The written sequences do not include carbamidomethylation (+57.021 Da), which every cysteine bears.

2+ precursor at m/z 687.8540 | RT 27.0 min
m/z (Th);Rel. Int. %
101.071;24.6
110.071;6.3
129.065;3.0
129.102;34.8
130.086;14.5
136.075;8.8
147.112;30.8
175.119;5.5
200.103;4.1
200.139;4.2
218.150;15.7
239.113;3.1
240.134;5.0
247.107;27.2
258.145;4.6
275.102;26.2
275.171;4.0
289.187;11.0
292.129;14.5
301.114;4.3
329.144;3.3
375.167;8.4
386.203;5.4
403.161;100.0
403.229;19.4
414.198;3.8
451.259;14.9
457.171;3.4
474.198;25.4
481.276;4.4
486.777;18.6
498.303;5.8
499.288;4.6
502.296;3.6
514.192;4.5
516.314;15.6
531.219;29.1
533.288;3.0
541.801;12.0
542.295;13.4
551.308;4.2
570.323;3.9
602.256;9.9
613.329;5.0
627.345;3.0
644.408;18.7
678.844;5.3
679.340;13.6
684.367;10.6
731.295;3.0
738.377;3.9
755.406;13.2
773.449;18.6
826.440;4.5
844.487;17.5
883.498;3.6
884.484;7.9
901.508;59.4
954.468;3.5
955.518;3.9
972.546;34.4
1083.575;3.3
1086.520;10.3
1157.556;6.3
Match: [-17.0265]-QYQAGAEKLNAAK (0.99)
Modifications: cyclisation to pyroglutamate on the N-terminus | Formula: C60H95N17O20 | Calculated mass: 1373.6939 Da | Explained intensity: 89% | Bond coverage: 11 of 12 | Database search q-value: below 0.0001 | Residues the ladder does not order: Q1-Y2
Annotation: b3 at 403.161; y9 at 901.508; y1-H2O at 129.102; y10 at 972.546; y1 at 147.112; b5 at 531.219; a2 at 247.107; b2 at 275.102; b4 at 474.198; Imm-Q at 101.071; y4 at 403.229; y6 at 644.408; y10++ at 486.777; y7 at 773.449; y8 at 844.487; y2 at 218.150; y5 at 516.314; y9++ at 451.259; YQ internal at 292.129; y1-NH3 at 130.086; parent-NH3++ at 679.340; y11-NH3++ at 542.295; y11-H2O++ at 541.801; y3 at 289.187; b10 at 1086.520; b6 at 602.256; Imm-Y at 136.075; a3 at 375.167; y9-NH3 at 884.484; b11 at 1157.556; y4-NH3 at 386.203; parent-H2O++ at 678.844; EK-H2O internal at 240.134; EK internal at 258.145; y5-NH3 at 499.288; b5-NH3 at 514.192; y2-H2O at 200.139; QA internal at 200.103; y10-NH3 at 955.518; y9-H2O at 883.498; b9-H2O at 954.468; b4-NH3 at 457.171; AGAE internal at 329.144; y11-NH3 at 1083.575; AG internal at 129.065; b7 at 731.295

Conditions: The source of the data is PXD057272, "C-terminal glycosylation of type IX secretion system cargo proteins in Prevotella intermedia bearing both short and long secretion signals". Sample source (organism): Prevotella intermedia ATCC 25611 = DSM 20706. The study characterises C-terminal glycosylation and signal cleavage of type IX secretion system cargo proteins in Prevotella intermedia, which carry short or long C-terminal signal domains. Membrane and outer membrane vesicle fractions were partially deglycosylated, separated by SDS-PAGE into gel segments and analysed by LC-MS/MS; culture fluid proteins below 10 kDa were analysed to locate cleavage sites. The sample: strain: ATCC 25611; medium: brain-heart infusion and tryptic soy broth with hemin, vitamin K and cysteine; time: 24 h growth. The proteins underwent trypsin digestion. Mass spectrometer: Orbitrap Fusion Lumos.